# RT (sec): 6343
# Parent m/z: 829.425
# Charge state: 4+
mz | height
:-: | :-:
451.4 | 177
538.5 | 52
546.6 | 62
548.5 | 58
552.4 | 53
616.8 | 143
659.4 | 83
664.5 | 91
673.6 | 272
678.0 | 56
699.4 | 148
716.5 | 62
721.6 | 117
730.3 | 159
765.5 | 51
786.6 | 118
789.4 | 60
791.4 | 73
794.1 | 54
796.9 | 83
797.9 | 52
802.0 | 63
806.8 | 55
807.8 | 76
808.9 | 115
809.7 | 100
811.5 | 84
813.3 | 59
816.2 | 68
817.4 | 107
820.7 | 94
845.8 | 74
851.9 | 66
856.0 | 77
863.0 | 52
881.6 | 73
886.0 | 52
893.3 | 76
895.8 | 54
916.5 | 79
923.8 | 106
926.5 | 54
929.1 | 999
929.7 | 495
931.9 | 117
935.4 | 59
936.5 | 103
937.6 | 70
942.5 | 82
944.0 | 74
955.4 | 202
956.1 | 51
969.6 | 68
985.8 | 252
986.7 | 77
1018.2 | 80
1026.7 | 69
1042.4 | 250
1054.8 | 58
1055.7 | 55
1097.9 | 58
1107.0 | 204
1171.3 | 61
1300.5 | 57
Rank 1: LK(tmtpro)GIEEEEILPGFILC(cam)DPNNLC(cam)HSGR
Certainty: 0.85
Not ruled out: something else, 0.15
Mods: a TMTpro tag on K2, carbamidomethylation on C16 and carbamidomethylation on C22; Calculated mass: 3313.6760 Da; Matched intensity: 38%; Bonds covered: 7 of 25; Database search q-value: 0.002; From protein: Eukaryotic peptide chain release factor GTP-binding subunit ERF3A (GSPT1, P15170); Location: 366-391; Species: Homo sapiens; Order taken from the database: L1-K2, G3-I4, P11-G12, F13-R26
Identified fragments: {"b2": 546.6, "b8^2+": 616.8, "b9^2+": 673.6, "b4-NH3": 699.4, "b4": 716.5, "b10^2+": 730.3, "y14^2+": 851.9, "y24^3+": 923.8, "y16^2+": 929.1, "y17^2+": 985.8, "y18^2+": 1042.4, "y19^2+": 1107.0}

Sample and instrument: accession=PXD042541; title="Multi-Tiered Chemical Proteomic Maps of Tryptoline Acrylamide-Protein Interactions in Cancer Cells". Species of origin: Homo sapiens. Protease used: trypsin. Ion dissociation was performed by CID. Fragments were measured at unit resolution, so match them within 0.5 m/z.